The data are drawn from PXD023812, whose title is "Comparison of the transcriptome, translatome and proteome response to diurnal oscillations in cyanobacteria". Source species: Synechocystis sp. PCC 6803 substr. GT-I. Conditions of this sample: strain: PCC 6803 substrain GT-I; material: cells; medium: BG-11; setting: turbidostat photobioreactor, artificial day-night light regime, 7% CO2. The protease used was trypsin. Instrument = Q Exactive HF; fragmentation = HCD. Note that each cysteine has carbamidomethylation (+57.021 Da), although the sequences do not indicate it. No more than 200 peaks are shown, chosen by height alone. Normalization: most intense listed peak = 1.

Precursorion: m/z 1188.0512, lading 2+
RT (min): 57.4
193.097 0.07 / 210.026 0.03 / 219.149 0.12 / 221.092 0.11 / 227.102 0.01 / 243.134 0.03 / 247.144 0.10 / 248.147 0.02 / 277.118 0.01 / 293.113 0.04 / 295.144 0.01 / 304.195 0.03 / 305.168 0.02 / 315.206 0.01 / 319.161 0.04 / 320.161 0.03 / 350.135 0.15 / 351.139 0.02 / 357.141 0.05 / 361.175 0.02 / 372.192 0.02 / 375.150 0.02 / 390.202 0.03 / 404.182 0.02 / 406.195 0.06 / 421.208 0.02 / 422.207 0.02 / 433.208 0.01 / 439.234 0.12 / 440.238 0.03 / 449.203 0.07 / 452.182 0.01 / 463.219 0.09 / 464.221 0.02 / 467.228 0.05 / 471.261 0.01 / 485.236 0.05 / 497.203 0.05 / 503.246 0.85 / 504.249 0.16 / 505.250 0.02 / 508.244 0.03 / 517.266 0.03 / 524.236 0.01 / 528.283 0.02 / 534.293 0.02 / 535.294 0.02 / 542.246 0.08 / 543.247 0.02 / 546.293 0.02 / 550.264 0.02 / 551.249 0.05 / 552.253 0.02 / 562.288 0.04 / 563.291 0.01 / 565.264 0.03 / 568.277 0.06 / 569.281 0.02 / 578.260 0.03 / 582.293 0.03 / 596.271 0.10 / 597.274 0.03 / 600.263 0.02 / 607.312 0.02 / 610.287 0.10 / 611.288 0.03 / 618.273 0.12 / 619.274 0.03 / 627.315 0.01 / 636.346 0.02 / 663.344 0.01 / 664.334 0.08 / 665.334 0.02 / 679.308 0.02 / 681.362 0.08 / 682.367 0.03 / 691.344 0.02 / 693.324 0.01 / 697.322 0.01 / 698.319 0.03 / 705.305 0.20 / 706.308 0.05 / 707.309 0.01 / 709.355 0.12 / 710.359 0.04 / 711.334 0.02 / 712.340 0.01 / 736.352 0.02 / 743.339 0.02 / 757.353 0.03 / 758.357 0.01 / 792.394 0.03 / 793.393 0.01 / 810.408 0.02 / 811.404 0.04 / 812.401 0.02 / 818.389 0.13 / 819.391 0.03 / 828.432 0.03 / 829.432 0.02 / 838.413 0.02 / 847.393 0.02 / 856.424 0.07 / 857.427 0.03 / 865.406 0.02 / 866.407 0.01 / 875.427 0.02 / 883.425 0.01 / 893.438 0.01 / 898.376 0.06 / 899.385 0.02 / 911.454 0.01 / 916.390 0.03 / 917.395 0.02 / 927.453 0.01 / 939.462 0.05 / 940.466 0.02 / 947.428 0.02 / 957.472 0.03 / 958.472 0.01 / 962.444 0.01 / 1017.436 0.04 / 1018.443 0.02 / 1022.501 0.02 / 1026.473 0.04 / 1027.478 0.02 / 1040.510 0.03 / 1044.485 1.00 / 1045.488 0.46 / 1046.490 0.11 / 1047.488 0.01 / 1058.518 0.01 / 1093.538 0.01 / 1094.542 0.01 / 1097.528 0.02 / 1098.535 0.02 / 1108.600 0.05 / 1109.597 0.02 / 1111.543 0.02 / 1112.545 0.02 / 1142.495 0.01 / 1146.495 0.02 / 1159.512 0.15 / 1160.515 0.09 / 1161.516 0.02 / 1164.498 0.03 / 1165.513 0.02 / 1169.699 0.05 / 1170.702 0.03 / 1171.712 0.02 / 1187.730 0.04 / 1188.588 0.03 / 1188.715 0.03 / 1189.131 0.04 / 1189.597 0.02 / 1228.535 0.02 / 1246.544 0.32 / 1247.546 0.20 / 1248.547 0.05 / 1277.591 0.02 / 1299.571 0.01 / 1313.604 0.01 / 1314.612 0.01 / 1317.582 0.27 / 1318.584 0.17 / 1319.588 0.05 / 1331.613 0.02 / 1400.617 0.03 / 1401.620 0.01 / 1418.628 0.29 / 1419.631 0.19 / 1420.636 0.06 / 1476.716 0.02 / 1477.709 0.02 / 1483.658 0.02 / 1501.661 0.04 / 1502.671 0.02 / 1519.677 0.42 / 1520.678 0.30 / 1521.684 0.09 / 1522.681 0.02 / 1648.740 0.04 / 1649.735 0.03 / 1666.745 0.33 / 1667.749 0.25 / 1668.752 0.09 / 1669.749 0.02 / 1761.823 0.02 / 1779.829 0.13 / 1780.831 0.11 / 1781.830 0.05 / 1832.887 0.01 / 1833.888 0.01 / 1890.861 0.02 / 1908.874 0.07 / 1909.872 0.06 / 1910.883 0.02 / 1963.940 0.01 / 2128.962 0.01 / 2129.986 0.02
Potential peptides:
#1 FVGYELFTTASDPELSDPSGDK | 0.99
Molecular formula: C106H155N23O39; Share of listed intensity explained: 82%; Cleavages seen: 17 of 21; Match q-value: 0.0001; Organism: Synechocystis sp.
Ions assigned:
1044.485	y10
503.246	y5
1045.488	y10 iso1
1519.677	y15
1666.745	y16
1246.544	y12
1520.678	y15 iso1
1418.628	y14
1317.582	y13
1667.749	y16 iso1
705.305	y7
1247.546	y12 iso1
1419.631	y14 iso1
1318.584	y13 iso1
504.249	y5 iso1
350.135	int(GYE)
1159.512	y11
818.389	y8
1779.829	y17
219.149	a2
709.355	b6
618.273	y6
439.234	a4
1046.490	y10 iso2
221.092	int(GY)
1780.831	y17 iso1
596.271	b5
247.144	b2
1668.752	y16 iso2
1160.515	y11 iso1
463.219	int(GYEL)
1521.684	y15 iso2
681.362	a6
542.246	int(PELSD)
856.424	b7
193.097	int(GY-CO)
449.203	int(VGYE)
1908.874	y18
568.277	a5
1909.872	y18 iso1
406.195	y4
1420.636	y14 iso2
706.308	y7 iso1
467.228	b4
485.236	y5-H2O
1248.547	y12 iso2
939.462	b8-H2O
357.141	int(DPSG)
1319.588	y13 iso2
1781.830	y17 iso2
319.161	y3
1026.473	y10-H2O
710.359	b6 iso1
293.113	int(YE)
1501.661	y15-H2O
1648.740	y16-H2O
619.274	y6 iso1
597.274	b5 iso1
1040.510	b9-H2O
819.391	y8 iso1
682.367	a6 iso1
390.202	int(ELF)
828.432	a7
857.427	b7 iso1
1649.735	y16-H2O iso1
243.134	int(EL)
578.260	b5-H2O
957.472	b8
440.238	a4 iso1
320.161	int(VGY)
1400.617	y14-H2O
569.281	a5 iso1
1111.543	b10-H2O
1910.883	y18 iso2
351.139	int(GYE) iso1
1027.478	y10-H2O iso1
505.250	y5 iso2
1161.516	y11 iso2
691.344	b6-H2O
375.150	int(TASD)
1502.671	y15-H2O iso1
838.413	b7-H2O
940.466	b8-H2O iso1
1761.823	y17-H2O
464.221	int(GYEL) iso1
1228.535	y12-H2O
1890.861	y18-H2O
947.428	y9
372.192	int(ELF-H2O)
1522.681	y15 iso3
543.247	int(PELSD) iso1
1331.613	b12
1112.545	b10-H2O iso1
421.208	int(FTTA)
600.263	y6-H2O
1669.749	y16 iso3
829.432	a7 iso1
248.147	b2 iso1
1313.604	b12-H2O
958.472	b8 iso1
1058.518	b9
227.102	int(PE)
2128.962	y20
1401.620	y14-H2O iso1
1142.495	y11-NH3
1299.571	y13-H2O
707.309	y7 iso2
1047.488	y10 iso3
1314.612	b12-H2O iso1